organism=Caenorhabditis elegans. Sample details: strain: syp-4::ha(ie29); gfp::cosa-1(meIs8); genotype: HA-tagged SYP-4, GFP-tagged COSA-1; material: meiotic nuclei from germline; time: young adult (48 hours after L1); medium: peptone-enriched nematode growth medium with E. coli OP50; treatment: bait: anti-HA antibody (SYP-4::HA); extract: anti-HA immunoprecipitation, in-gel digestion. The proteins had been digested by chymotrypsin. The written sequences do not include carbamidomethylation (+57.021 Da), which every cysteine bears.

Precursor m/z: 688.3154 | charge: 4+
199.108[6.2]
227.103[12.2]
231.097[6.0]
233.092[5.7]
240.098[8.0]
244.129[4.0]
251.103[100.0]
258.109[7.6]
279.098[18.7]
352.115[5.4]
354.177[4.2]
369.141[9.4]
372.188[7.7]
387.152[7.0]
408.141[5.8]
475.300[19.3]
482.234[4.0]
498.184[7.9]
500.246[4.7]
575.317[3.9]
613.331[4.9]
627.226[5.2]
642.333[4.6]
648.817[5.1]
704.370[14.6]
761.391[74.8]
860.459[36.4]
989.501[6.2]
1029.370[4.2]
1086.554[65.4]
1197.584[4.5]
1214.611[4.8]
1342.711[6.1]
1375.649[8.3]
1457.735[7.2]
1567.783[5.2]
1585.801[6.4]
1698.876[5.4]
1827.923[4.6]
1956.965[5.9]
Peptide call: DYEEEQEEIQDKQPEVGGGDARKT
Estimated probability: 99%
Modified residues: none | Elemental formula: C113H176N32O48 | Monoisotopic mass: 2749.2315 Da | Precursor error: +0.4 ppm | Explained intensity: 87% | Cleavages seen: 15 of 23 | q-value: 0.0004 | Protein: Spliceosome RNA helicase DDX39B homolog (hel-1, Q18212) | Protein positions: 8-31 | Measured neutral mass: 2749.232 Da | Peptide ends: one end was not made by the enzyme
Explained peaks:
ion	m/z
internal-PE-28	199.108
internal-PE	227.103
internal-EQ-18	240.098
internal-DK	244.129
a2	251.103
internal-EQ	258.109
b2	279.098
internal-EEQ-18	369.141
internal-QDK	372.188
internal-EEQ	387.152
b3	408.141
y4	475.300
internal-QDKQ	500.246
y7	704.370
y8	761.391
y9	860.459
y10	989.501
y11	1086.554
y12-17	1197.584
y12	1214.611
y13	1342.711
y14	1457.735
y15-18	1567.783
y15	1585.801
y16	1698.876
y17	1827.923
y18	1956.965